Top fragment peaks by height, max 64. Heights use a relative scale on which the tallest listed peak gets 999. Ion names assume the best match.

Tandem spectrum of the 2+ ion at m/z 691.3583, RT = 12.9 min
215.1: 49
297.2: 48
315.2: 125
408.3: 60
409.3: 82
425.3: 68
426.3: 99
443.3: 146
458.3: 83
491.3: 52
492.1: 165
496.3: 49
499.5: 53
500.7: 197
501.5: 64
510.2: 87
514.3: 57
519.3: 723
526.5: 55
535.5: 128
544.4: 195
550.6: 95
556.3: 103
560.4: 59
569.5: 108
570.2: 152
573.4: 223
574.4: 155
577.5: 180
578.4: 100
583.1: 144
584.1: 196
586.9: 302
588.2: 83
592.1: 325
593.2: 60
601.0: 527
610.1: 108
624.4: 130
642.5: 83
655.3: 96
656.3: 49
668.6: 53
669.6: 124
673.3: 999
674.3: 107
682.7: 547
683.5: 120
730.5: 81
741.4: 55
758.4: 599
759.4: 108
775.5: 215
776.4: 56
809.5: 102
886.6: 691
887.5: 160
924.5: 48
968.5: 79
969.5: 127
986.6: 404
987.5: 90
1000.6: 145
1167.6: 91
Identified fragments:
496.3: y4
624.4: y5 +K
809.5: y7 +NA
924.5: y8 +D
1167.6: y10 +SR
215.1: b2 +TI
458.3: b4 +SR
573.4: b5 +D
758.4: b7 +NA
886.6: b8 +K
1000.6: b9 +N
544.4: b10²⁺ +S
601.0: b11²⁺ +L
556.3: b5-NH3
741.4: b7-NH3
682.7: parent-H2O²⁺
759.4: b7 13C
887.5: b8 13C
Peptide candidates:
1) TISRDNAKNSLY | 0.99
Modified residues: none; Molecular formula: C58H96N18O21; Share of listed intensity explained: 36%; Backbone bonds with an ion: 8 of 11; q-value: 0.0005; Neutral mass: 1380.702 Da

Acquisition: Sample species: Homo sapiens. The sample was digested using chymotrypsin. MS2 fragmentation method: CID. Fragment tolerance: 0.5 m/z.